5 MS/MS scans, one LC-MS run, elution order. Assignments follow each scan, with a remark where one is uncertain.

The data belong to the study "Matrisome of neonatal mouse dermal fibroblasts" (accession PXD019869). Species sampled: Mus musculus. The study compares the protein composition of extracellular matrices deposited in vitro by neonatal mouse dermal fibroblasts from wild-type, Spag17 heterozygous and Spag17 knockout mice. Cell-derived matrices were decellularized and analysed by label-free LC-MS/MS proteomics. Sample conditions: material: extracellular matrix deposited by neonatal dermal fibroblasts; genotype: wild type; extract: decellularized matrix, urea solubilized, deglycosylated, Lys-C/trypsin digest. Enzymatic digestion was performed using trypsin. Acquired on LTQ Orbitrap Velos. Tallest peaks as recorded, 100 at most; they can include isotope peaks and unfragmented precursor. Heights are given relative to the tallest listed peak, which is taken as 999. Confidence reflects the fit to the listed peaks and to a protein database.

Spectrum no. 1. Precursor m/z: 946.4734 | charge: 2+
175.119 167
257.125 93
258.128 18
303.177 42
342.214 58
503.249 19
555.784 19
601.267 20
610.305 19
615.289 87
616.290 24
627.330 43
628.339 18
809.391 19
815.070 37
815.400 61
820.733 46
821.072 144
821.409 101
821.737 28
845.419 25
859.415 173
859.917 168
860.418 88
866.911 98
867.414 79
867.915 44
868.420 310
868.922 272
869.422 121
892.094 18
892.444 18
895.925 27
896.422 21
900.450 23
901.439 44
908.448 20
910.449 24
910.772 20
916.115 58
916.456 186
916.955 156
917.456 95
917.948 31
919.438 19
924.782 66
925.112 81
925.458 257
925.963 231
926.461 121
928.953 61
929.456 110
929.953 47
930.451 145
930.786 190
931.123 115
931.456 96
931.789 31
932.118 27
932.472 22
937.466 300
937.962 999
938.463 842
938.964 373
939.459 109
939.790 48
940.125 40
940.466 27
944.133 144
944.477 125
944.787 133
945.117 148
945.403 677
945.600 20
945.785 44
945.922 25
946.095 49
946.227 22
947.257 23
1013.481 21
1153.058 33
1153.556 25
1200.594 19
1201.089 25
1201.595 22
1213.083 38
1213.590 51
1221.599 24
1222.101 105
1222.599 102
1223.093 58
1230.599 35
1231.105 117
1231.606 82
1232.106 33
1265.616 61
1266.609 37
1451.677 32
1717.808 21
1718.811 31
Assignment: RGARGEP(+15.99)GPSGLP(+15.99)GPP(+15.99)GER
Assignment confidence: very low, 20%
Other candidates: RGARGEPGP(+15.99)SGLP(+15.99)GPP(+15.99)GER, very low, 10%
Positional isomers that this scan does not fully resolve.
Precursor neutral mass: 1890.932 Da
Peak identities (first sequence):
175.119  y1+
610.305  b6-NH3+
627.330  b6+
628.339  b6+ M+1
859.415  b18++
859.917  b18++ M+1
860.418  b18++ M+2
868.420  y18++
868.922  y18++ M+1
869.422  y18++ M+2
937.466  prec-H2O++
937.962  prec-NH3++
938.463  prec-NH3++ M+1
938.964  prec-NH3++ M+2
939.459  prec-NH3++ M+3
1265.616  y13+
1266.609  y13+ M+1
1451.677  y15+
1717.808  b18+
1718.811  y18-NH3+

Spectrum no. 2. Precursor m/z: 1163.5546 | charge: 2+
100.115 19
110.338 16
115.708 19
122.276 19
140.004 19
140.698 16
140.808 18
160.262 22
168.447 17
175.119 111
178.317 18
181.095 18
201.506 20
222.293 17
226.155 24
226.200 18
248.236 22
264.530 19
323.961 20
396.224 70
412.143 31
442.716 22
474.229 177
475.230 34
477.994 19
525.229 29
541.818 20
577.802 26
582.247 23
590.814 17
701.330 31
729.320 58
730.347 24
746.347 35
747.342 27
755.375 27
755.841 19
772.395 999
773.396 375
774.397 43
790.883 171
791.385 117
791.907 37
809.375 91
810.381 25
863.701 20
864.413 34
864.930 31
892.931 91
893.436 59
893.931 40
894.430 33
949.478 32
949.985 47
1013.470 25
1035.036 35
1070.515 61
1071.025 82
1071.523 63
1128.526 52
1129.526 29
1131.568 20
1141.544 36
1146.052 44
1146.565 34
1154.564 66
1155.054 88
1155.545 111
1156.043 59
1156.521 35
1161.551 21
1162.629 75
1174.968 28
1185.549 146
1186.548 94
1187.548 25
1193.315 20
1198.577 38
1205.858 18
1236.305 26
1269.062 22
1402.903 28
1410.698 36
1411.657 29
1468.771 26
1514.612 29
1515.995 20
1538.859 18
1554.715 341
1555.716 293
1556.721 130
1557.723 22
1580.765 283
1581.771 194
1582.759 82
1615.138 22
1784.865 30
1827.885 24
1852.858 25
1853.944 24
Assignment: GEAGNIGFP(+15.99)GPKGPSGDP(+15.99)GKP(+15.99)GER
Assignment confidence: medium, 75%
Precursor neutral mass: 2325.095 Da
Peak identities:
175.119  y1+
226.155  internal PK
396.224  internal P(+15.99)GPK
412.143  b5-NH3+
474.229  y4+
475.230  y4+ M+1
525.229  b6-NH3+
582.247  b7-NH3+
729.320  b8-NH3+
746.347  b8+
755.375  y7-NH3+
772.395  y7+
773.396  y7+ M+1
774.397  y7+ M+2
790.883  y16++
791.385  y16++ M+1
864.413  y17++
892.931  y18++
893.436  y18++ M+1
893.931  y18++ M+2
894.430  y18++ M+3
949.478  y19++
949.985  y19++ M+1
1013.470  b11+
1070.515  y22++
1071.025  y22++ M+1
1071.523  y22++ M+2
1128.526  y11+
1129.526  y11+ M+1
1154.564  prec-H2O++
1185.549  y12+
1186.548  y12+ M+1
1187.548  y12+ M+2
1198.577  b13+
1410.698  y14+
1554.715  b17+
1555.716  b17+ M+1
1556.721  b17+ M+2
1557.723  b17+ M+3
1580.765  y16+
1581.771  y16+ M+1
1784.865  y18+
1852.858  b20+

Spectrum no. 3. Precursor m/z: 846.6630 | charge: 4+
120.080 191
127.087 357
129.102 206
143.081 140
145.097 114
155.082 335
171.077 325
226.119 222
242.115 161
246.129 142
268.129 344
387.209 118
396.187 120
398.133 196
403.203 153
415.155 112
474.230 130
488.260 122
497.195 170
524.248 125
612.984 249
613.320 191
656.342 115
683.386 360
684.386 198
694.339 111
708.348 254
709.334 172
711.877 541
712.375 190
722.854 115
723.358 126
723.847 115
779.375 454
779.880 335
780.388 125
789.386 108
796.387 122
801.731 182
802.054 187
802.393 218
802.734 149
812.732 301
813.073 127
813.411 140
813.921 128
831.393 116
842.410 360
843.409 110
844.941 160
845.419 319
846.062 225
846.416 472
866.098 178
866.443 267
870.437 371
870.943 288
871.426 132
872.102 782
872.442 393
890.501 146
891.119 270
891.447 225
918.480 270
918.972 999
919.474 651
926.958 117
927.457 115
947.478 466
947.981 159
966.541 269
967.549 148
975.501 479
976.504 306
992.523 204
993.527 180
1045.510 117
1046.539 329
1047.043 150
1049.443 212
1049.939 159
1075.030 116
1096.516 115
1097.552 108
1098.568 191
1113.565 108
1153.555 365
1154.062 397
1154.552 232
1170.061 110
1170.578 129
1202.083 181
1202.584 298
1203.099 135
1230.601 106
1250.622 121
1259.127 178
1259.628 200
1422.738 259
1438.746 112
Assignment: GNDGAVGAAGPP(+15.99)GPTGPTGPP(+15.99)GFPGAVGAKGEAGPQGAR
Assignment confidence: very low, 35%
Precursor neutral mass: 3382.623 Da
Peak identities:
120.080  imm(F)
226.119  internal AGP
268.129  internal GPP(+15.99)
398.133  b5-NH3+
415.155  b5+
497.195  b6-NH3+
612.984  y20+++
613.320  y20+++ M+1
656.342  y7+
711.877  y16++
712.375  y16++ M+1
842.410  y9+
843.409  y9+ M+1
870.437  y19++
870.943  y19++ M+1
872.102  y29+++
872.442  y29+++ M+1
891.119  y30+++
891.447  y30+++ M+1
918.972  y20++
919.474  y20++ M+1
947.478  y21++
947.981  y21++ M+1
1046.539  y23++
1047.043  y23++ M+1
1075.030  y24++
1098.568  y12+
1202.584  y27++
1259.127  y28++
1259.628  y28++ M+1
1422.738  y16+

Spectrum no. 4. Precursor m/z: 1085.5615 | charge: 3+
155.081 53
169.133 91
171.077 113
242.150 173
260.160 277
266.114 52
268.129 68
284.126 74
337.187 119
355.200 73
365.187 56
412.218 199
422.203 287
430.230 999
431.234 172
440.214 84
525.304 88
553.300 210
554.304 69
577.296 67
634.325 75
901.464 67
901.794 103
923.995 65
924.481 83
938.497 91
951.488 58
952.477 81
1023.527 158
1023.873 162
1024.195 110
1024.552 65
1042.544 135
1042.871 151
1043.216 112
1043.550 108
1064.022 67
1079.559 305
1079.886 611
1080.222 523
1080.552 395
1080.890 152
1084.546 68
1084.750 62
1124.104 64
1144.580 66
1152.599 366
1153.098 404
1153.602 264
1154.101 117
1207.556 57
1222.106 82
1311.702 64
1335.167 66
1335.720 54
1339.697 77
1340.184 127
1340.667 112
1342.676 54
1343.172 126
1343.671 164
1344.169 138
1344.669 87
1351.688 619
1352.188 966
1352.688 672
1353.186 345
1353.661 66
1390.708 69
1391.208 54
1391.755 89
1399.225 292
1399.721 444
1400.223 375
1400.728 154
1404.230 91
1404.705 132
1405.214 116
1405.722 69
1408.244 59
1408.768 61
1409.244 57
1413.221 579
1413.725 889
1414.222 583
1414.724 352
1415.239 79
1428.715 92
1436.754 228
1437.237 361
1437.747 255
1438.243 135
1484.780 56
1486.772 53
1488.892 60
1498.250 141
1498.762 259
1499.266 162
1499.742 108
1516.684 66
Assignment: EGPVGLP(+15.99)GIDGRP(+15.99)GPIGPAGPRGEAGNIGFP(+15.99)GP(+15.99)K
Assignment confidence: very low, 35%
Precursor neutral mass: 3253.663 Da
Peak identities:
155.081  internal GP
171.077  internal P(+15.99)G
242.150  y2-H2O+
260.160  y2+
266.114  b3-H2O+
268.129  internal P(+15.99)GP
284.126  b3+
365.187  b4-H2O+
412.218  y4-H2O+
422.203  b5-H2O+
430.230  y4+
431.234  y4+ M+1
440.214  b5+
525.304  a6+
553.300  b6+
554.304  b6+ M+1
577.296  y5+
634.325  y6+
951.488  b10+
952.477  y20-NH3++
1042.544  y33+++
1042.871  y33+++ M+1
1079.559  prec-H2O+++
1079.886  prec-H2O+++ M+1
1080.222  prec-H2O+++ M+2
1080.552  prec-H2O+++ M+3
1124.104  y23++
1152.599  y24++
1153.098  y24++ M+1
1153.602  y24++ M+2
1154.101  y24++ M+3
1339.697  b29++
1342.676  y28-H2O++
1343.172  y28-NH3++
1343.671  y28-NH3++ M+1
1344.169  y28-NH3++ M+2
1344.669  y28-NH3++ M+3
1351.688  y28++
1352.188  y28++ M+1
1352.688  y28++ M+2
1353.186  y28++ M+3
1399.225  y29-H2O++
1399.721  y29-H2O++ M+1
1400.223  y29-H2O++ M+2
1400.728  y29-H2O++ M+3
1404.230  b30-H2O++
1404.705  b30-NH3++
1405.214  b30-NH3++ M+1
1405.722  b30-NH3++ M+2
1408.244  y29++
1413.221  b30++
1413.725  b30++ M+1
1414.222  b30++ M+2
1414.724  b30++ M+3
1428.715  y14+
1436.754  y30++
1498.250  b32++
1498.762  b32++ M+1
1499.266  b32++ M+2

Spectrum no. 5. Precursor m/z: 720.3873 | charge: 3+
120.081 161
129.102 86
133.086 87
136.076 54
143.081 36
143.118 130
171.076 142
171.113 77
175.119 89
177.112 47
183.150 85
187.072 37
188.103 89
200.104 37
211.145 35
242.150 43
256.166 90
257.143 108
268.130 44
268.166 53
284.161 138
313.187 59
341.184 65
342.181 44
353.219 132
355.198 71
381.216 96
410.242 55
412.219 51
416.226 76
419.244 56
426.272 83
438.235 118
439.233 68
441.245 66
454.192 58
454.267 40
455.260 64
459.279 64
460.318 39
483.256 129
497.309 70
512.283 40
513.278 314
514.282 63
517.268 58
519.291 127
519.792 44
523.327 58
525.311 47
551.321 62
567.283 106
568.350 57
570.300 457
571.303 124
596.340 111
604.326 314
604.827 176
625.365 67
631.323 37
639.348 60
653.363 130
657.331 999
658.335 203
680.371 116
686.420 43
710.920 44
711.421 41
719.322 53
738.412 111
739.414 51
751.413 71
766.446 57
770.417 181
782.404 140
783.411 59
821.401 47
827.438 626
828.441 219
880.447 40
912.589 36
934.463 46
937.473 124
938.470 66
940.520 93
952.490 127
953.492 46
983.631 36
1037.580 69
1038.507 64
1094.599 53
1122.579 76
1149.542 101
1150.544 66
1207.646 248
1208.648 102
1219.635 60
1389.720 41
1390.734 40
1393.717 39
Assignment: GLP(+15.99)GIAGALGEP(+15.99)GPLGISGPP(+15.99)GAR
Assignment confidence: medium, 70%
Precursor neutral mass: 2158.140 Da
Peak identities:
143.081  internal P(+15.99)G-CO
143.118  a2+
171.076  internal P(+15.99)G
171.113  b2+
175.119  y1+
183.150  internal PL-CO
187.072  internal GE
200.104  y4-NH3++
211.145  internal PL
242.150  internal GIA
256.166  a3+
257.143  y5++
268.130  internal P(+15.99)GP
268.166  internal GPL
284.161  b3+
313.187  a4+
341.184  b4+
355.198  internal P(+15.99)GIA
381.216  internal P(+15.99)GPL
412.219  internal P(+15.99)GIAG
416.226  y4+
426.272  a5+
438.235  internal P(+15.99)GPLG
454.267  b5+
483.256  internal P(+15.99)GIAGA
513.278  y5+
514.282  y5+ M+1
519.291  y11++
519.792  y11++ M+1
551.321  internal P(+15.99)GPLGI
570.300  y6+
571.303  y6+ M+1
604.326  y13++
604.827  y13++ M+1
625.365  a8+
653.363  b8+
657.331  y7+
658.335  y7+ M+1
766.446  b9+
770.417  y8+
827.438  y9+
828.441  y9+ M+1
940.520  y10+
1037.580  y11+
1094.599  y12+
1122.579  b13+
1207.646  y13+
1208.648  y13+ M+1
1219.635  b14+
1393.717  y15+